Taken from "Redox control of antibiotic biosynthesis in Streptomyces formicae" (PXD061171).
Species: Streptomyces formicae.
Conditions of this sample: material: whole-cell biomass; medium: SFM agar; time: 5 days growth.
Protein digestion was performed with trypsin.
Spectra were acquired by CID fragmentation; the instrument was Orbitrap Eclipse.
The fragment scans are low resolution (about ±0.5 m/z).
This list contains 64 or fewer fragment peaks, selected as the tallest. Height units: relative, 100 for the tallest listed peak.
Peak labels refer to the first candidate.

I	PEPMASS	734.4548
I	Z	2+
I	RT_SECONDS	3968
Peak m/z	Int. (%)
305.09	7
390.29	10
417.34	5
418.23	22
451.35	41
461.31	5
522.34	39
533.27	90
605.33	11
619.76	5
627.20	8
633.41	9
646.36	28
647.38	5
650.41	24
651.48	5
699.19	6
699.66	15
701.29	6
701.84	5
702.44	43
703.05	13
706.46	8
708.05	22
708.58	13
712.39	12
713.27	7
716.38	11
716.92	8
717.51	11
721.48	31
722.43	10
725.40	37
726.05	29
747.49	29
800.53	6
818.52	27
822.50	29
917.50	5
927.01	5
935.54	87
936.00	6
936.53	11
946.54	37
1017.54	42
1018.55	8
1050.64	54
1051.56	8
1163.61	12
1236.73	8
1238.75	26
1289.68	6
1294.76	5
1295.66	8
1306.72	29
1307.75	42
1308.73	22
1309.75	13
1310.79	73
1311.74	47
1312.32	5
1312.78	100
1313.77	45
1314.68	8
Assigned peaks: y_1 +K[TMTpro] (451.35) | y_2 +A (522.34) | y_3 +Q (650.41) | y_4 +A (721.48) | y_5 +T (822.50) | y_6 +L (935.54) | y_7 +D (1050.64) | b_1 +[TMTpro]-L (418.23) | b_2 +D (533.27) | b_3 +L (646.36) | b_4 +T (747.49) | b_5 +A (818.52) | b_6 +Q (946.54) | b_7 +A (1017.54) | y_3-17 (633.41) | y_6-18 (917.50) | b_5-18 (800.53) | a_1 (390.29) | p-18^2+ (725.40) | b_3 isotope (647.38) | y_3 isotope (651.48) | y_4 isotope (722.43) | b_7 isotope (1018.55) | y_7 isotope (1051.56)
Potential peptides:
#1 [TMTpro]-LDLTAQAK[TMTpro]	almost certain
Mods: a TMTpro tag on the N-terminus and a TMTpro tag on K8
Elemental formula: C53[13C]14H116N12[15N]4O19
Mass error: -0.2 ppm
Backbone bonds with an ion: 7 of 7
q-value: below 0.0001
Measured neutral mass: 1466.895 Da